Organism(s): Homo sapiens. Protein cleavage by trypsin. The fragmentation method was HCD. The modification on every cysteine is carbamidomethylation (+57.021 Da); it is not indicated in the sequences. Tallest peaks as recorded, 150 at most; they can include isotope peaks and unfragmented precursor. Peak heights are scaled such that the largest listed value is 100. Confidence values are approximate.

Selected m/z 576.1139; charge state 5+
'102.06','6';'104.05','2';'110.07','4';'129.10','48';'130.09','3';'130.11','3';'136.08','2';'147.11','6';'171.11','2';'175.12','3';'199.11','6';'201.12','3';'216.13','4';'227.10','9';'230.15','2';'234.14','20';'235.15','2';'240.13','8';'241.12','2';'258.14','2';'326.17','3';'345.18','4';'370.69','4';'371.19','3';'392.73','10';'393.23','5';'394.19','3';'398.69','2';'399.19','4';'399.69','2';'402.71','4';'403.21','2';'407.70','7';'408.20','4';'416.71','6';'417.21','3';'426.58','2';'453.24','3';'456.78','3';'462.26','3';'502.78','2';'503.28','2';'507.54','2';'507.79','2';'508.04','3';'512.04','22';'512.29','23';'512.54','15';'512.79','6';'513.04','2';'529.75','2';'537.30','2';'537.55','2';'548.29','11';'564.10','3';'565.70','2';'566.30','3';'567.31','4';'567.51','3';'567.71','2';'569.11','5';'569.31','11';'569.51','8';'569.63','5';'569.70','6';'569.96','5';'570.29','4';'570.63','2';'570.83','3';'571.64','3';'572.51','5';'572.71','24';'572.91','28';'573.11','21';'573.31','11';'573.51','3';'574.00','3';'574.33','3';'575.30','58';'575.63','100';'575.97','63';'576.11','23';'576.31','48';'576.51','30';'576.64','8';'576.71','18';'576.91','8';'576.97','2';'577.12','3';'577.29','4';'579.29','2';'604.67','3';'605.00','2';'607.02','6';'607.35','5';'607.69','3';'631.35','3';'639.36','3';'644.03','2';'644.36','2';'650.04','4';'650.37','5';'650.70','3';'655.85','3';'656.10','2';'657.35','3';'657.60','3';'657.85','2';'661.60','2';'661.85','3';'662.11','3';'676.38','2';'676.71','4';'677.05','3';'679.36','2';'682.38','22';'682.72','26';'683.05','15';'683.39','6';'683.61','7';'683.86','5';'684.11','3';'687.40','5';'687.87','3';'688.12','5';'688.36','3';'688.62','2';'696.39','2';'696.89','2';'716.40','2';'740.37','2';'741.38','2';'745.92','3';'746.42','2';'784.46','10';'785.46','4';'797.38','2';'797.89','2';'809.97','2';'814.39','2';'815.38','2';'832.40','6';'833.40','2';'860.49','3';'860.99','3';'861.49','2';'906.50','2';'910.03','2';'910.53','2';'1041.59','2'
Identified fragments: {"147.11": "y(1)", "234.14": "y(2)", "462.26": "y(4)", "687.40": "y(6)", "784.46": "y(7)", "392.73": "y(7) 2+", "456.78": "y(8) 2+", "1041.59": "y(9)", "570.83": "y(10) 2+", "639.36": "y(11) 2+", "426.58": "y(11) 3+", "696.39": "y(12) 2+", "745.92": "y(13) 2+", "809.97": "y(14) 2+", "860.49": "y(15) 2+", "574.00": "y(15) 3+", "910.03": "y(16) 2+", "607.02": "y(16) 3+", "650.04": "y(17) 3+", "682.38": "y(18) 3+", "258.14": "b(2)", "345.18": "b(3)", "832.40": "b(7)", "416.71": "b(7) 2+", "529.75": "b(9) 2+", "579.29": "b(10) 2+", "129.10": "y(1)-H2O", "130.09": "y(1)-NH3", "216.13": "y(2)-H2O", "512.29": "y(9)-H2O 2+", "687.87": "y(12)-NH3 2+", "240.13": "b(2)-H2O", "241.12": "b(2)-NH3", "814.39": "b(7)-H2O", "815.38": "b(7)-NH3", "407.70": "b(7)-H2O 2+", "408.20": "b(7)-NH3 2+", "230.15": "a(2)", "572.51": "precursor-H2O 5+", "572.71": "precursor-NH3 5+", "576.11": "precursor 5+", "171.11": "internal-TP-CO", "199.11": "internal-TP", "201.12": "internal-VT", "227.10": "internal-PE", "326.17": "internal-PEV", "102.06": "E immonium", "110.07": "H immonium", "130.11": "y(1)-H2O iso1", "235.15": "y(2) iso1", "393.23": "y(7) 2+ iso1", "417.21": "b(7) 2+ iso1", "512.79": "y(9)-H2O 2+ iso1", "572.91": "precursor-NH3 5+ iso1", "573.11": "precursor-NH3 5+ iso2", "573.31": "precursor-NH3 5+ iso3", "574.33": "y(15) 3+ iso1", "576.31": "precursor 5+ iso1", "576.51": "precursor 5+ iso2", "576.71": "precursor 5+ iso3", "607.35": "y(16) 3+ iso1", "607.69": "y(16) 3+ iso2", "650.37": "y(17) 3+ iso1", "650.70": "y(17) 3+ iso2", "682.72": "y(18) 3+ iso1", "683.05": "y(18) 3+ iso2", "683.39": "y(18) 3+ iso3", "696.89": "y(12) 2+ iso1", "746.42": "y(13) 2+ iso1", "785.46": "y(7) iso1", "833.40": "b(7) iso1", "860.99": "y(15) 2+ iso1", "861.49": "y(15) 2+ iso2", "910.53": "y(16) 2+ iso1"}
Sequence: KESKEETPEVTKVNHVEKPPKVESK
Conf.: 99%
PTMs: none
Molecular formula: C125H210N34O43
Monoisotopic mass: 2875.5291 Da
Precursor mass error: +1.4 ppm
From protein: Microtubule-associated protein 1B (MAP1B, P46821)
Observed mass: 2875.533 Da
Order not shown by the fragments: K1-E2, K4-T7, P20-K21, V22-E23